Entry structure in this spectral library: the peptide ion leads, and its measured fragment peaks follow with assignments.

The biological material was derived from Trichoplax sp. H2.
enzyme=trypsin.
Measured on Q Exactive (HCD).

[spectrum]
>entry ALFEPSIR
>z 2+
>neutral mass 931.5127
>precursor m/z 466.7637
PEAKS
69.07 : 2
70.07 : 16 = Imm-P
72.08 : 3
74.06 : 1
84.04 : 2 = Imm-E-18
84.08 : 3
86.10 : 100 = Imm-L/I
96.75 : 2
102.06 : 1 = Imm-E
116.07 : 1
120.08 : 9 = Imm-F
129.10 : 4
130.09 : 2
136.08 : 2
143.08 : 1
143.12 : 5
147.11 : 2
157.13 : 18 = a2
161.09 : 1
171.08 : 2
171.11 : 7
175.12 : 1 = y1
185.13 : 8 = b2
189.09 : 3
197.13 : 1
233.13 : 7
236.65 : 2 = y4^2
242.15 : 14
245.13 : 1
249.12 : 2 = internal-FE-28
261.12 : 2
275.17 : 1
277.12 : 2 = internal-FE
284.16 : 2
284.20 : 1
315.20 : 1
316.69 : 1
327.24 : 2
355.23 : 2
358.21 : 1
388.26 : 1
458.26 : 5
472.29 : 10 = y4
486.27 : 1
601.33 : 1 = y5
632.38 : 5
673.40 : 4
748.40 : 2 = y6
836.46 : 1
933.51 : 2
Confidence: 0.90

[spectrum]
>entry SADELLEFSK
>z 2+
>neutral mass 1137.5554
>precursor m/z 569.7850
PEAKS
84.04 : 20 = Imm-E-18
84.08 : 20 = Imm-K-17
86.10 : 100 = Imm-L/I
86.10 : 3
87.06 : 28
88.04 : 9 = Imm-D
96.76 : 6
98.02 : 4
101.07 : 7
102.06 : 18 = Imm-E
110.07 : 6
115.05 : 8
120.08 : 65 = Imm-F
129.10 : 28 = y1-18
130.09 : 14 = y1-17
131.08 : 50 = a2
132.08 : 25
136.08 : 36
143.12 : 3
147.11 : 33 = y1
157.13 : 7
159.08 : 29 = b2
173.05 : 3
173.13 : 10
175.12 : 6
180.10 : 7
184.07 : 4
185.16 : 21
187.14 : 3
197.13 : 6
198.09 : 3
199.07 : 3
199.11 : 19
199.18 : 3
201.12 : 8
209.05 : 8
213.16 : 15
215.05 : 3
215.14 : 7
216.10 : 9
217.08 : 3
223.11 : 3
226.08 : 15
227.10 : 19
228.17 : 4
234.14 : 11 = y2
235.14 : 8
242.15 : 6
243.11 : 48
243.13 : 4
244.09 : 7
244.16 : 27
245.08 : 8
246.18 : 41
263.14 : 3
274.10 : 11 = b3
277.12 : 3
297.15 : 3
315.17 : 3
315.20 : 8
326.24 : 3
341.14 : 8
356.19 : 19
358.16 : 7 = internal-DEL
361.21 : 9
362.17 : 7
369.22 : 6
381.21 : 10 = y3
403.14 : 6 = b4
414.27 : 3
446.21 : 3
457.24 : 9
508.28 : 16
510.25 : 7 = y4
516.26 : 3
526.26 : 3 = y9^2
541.31 : 7
590.30 : 6
607.34 : 9
621.28 : 7
623.34 : 9 = y5
638.35 : 7
640.31 : 11
641.29 : 6
654.39 : 3
658.31 : 9
664.36 : 10
708.39 : 8
736.42 : 10 = y6
741.42 : 4
750.32 : 9
751.44 : 4
805.41 : 3
812.45 : 9
822.43 : 17
834.48 : 3
877.48 : 6
898.46 : 3
925.53 : 3
980.49 : 8 = y8
Confidence: 0.99

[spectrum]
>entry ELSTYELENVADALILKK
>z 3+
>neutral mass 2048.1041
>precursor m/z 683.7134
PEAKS
96.75 : 8
96.76 : 8
98.06 : 3
101.07 : 5
102.05 : 28 = a1
104.05 : 4
110.07 : 9
116.07 : 4
120.08 : 28
129.07 : 4
129.10 : 58 = y1-18
130.09 : 14 = y1-17
136.08 : 47 = Imm-Y
141.07 : 5
141.10 : 4
143.08 : 14
147.11 : 25 = y1
153.07 : 11
155.08 : 3
157.13 : 11
161.09 : 9
166.05 : 17
169.10 : 9
169.13 : 12
171.08 : 19
173.13 : 8
183.11 : 3
185.09 : 4
185.13 : 8
186.12 : 8
189.09 : 12
197.13 : 50
199.18 : 10
201.12 : 4
204.13 : 3
214.12 : 4
215.14 : 100 = a2
225.12 : 24 = b2-18
227.17 : 4
237.12 : 17
240.13 : 8
242.18 : 4
243.13 : 26 = b2
244.09 : 8
245.07 : 4
246.13 : 4
258.11 : 4 = internal-ADA
258.14 : 5
265.12 : 16
267.10 : 13
275.21 : 11 = y2
276.16 : 9
284.12 : 3
293.11 : 21
300.16 : 4 = internal-DAL
312.15 : 10 = b3-18
334.14 : 4
357.17 : 5 = internal-LEN
359.17 : 4
367.19 : 3
377.18 : 19
388.29 : 16 = y3
395.19 : 25
413.72 : 8
423.22 : 8
429.09 : 3
436.28 : 3 = y8^2
447.21 : 3
449.24 : 4
463.25 : 5
481.19 : 3 = internal-STYE
484.28 : 4
501.37 : 10 = y4
512.25 : 4
530.26 : 3
542.83 : 4 = y10^2
567.27 : 6
585.29 : 3
592.94 : 3
593.33 : 18
595.31 : 3
598.85 : 4 = y11-17^2
607.35 : 3 = y11^2
663.90 : 4 = y12^2
685.50 : 15 = y6
724.37 : 17
800.52 : 13 = y7
809.94 : 3 = y14^2
837.44 : 9
840.40 : 3
871.55 : 38 = y8
903.97 : 3
904.49 : 3
924.47 : 13
958.38 : 3
970.63 : 3 = y9
1025.51 : 8
1084.67 : 16 = y10
1096.57 : 4
1213.68 : 9
Confidence: 0.90

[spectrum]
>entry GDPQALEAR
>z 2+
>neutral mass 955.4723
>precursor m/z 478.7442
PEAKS
70.07 : 100 = Imm-P
71.13 : 6
72.08 : 10
74.06 : 10
86.10 : 37 = Imm-L/I
89.06 : 17
96.76 : 68
103.08 : 18
104.20 : 9
111.43 : 7
127.05 : 9
133.09 : 9
173.65 : 9
175.12 : 10 = y1
179.12 : 8
197.54 : 8
226.12 : 40 = internal-PQ
246.16 : 14 = y2
384.20 : 11 = y7-17^2
392.72 : 42 = y7^2
488.28 : 13 = y4
527.79 : 9
559.32 : 43 = y5
Confidence: 0.99

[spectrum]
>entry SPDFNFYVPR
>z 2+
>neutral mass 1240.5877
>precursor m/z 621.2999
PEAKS
86.10 : 100
88.04 : 9 = Imm-D
94.86 : 4
96.76 : 20
101.07 : 4
102.06 : 7
110.07 : 5
120.08 : 57 = Imm-F
129.10 : 37
130.09 : 4
133.24 : 4
136.08 : 33 = Imm-Y
143.12 : 16
147.11 : 16
157.10 : 27 = a2
157.13 : 9
169.13 : 4
175.12 : 23 = y1
183.15 : 5
184.91 : 4
185.09 : 20 = b2
185.13 : 5
187.14 : 62
201.12 : 7
213.09 : 35
215.14 : 20
227.17 : 5
228.13 : 5
235.11 : 5
242.15 : 4
243.13 : 5
244.09 : 7
244.28 : 4
249.12 : 5
268.76 : 4
272.17 : 36 = y2
282.11 : 6 = b3-18
300.12 : 32 = b3
309.15 : 6
313.22 : 5
347.23 : 5
371.24 : 5 = y3
391.16 : 6
391.20 : 17
419.19 : 6
455.72 : 5
478.27 : 6
514.31 : 5
534.30 : 27 = y4
593.99 : 5
681.37 : 18 = y5
704.37 : 6
705.36 : 6
795.41 : 27 = y6
823.44 : 6
823.93 : 16
942.47 : 20 = y7
965.97 : 6
1013.51 : 5
1057.51 : 5 = y8
1058.51 : 6 = y8 M+1
Confidence: 0.99

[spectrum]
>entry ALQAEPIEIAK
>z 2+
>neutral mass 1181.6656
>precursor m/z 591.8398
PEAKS
84.04 : 9 = Imm-E-18
86.10 : 40 = Imm-L/I
87.04 : 5
89.06 : 35
96.75 : 27
101.07 : 37 = Imm-Q
103.04 : 96
103.08 : 100
120.08 : 7
129.10 : 5 = y1-18
131.07 : 9
131.22 : 4
133.09 : 43
143.12 : 8
147.06 : 6
147.10 : 55
147.11 : 11 = y1
157.13 : 44 = a2
164.85 : 5
172.36 : 5
185.13 : 11 = b2
218.15 : 5 = y2
294.22 : 5
313.19 : 10 = b3
335.71 : 19 = y6^2
340.19 : 6 = internal-EPI
345.90 : 5
490.77 : 9 = y9-18^2
605.39 : 5
670.41 : 42 = y6
671.41 : 6
788.72 : 5
799.45 : 7 = y7
870.49 : 14 = y8
Confidence: 0.99